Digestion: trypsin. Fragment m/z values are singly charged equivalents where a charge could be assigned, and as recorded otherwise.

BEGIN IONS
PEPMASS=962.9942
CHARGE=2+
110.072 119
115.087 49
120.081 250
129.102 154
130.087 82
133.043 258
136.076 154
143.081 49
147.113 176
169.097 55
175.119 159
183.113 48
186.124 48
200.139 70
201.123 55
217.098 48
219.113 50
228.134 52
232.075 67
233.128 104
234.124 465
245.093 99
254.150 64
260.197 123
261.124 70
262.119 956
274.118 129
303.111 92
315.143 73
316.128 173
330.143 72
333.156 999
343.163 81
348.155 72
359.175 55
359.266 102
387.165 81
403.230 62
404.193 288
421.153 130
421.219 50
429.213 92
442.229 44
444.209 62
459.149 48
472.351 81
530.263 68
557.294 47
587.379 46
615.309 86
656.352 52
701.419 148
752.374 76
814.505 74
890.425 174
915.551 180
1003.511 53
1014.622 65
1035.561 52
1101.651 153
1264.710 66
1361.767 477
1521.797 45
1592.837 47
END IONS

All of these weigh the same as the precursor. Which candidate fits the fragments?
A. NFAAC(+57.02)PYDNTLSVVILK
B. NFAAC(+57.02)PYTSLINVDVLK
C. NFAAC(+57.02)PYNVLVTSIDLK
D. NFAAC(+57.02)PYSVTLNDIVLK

Option D. Matched ions (b and y): 11 for A, 11 for B, 10 for C and 17 for D.

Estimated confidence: 99%
Assignments:
- 115.087: int. AA-CO
- 120.081: immonium F
- 129.102: y1-H2O
- 130.087: y1-NH3
- 133.043: immonium C(cam)
- 136.076: immonium Y
- 143.081: int. AA
- 147.113: y1
- 183.113: int. VT-H2O
- 200.139: int. LN-CO
- 201.123: int. VT
- 219.113: int. FA
- 228.134: int. LN
- 232.075: int. AC(+57.02)
- 233.128: int. PY-CO
- 234.124: a2
- 245.093: b2-NH3
- 260.197: y2
- 261.124: int. PY
- 262.119: b2
- 303.111: int. AAC(+57.02)
- 315.143: b3-H2O
- 316.128: b3-NH3
- 330.143: int. PYS-H2O
- 333.156: b3
- 343.163: int. LND
- 348.155: int. PYS
- 359.266: y3
- 387.165: b4-NH3
- 404.193: b4
- 421.153: int. C(+57.02)PY
- 442.229: int. NDIV
- 444.209: int. TLND
- 472.351: y4
- 587.379: y5
- 701.419: y6
- 814.505: y7
- 915.551: y8
- 1014.622: y9
- 1101.651: y10
- 1264.710: y11
- 1361.767: y12
- 1521.797: y13
- 1592.837: y14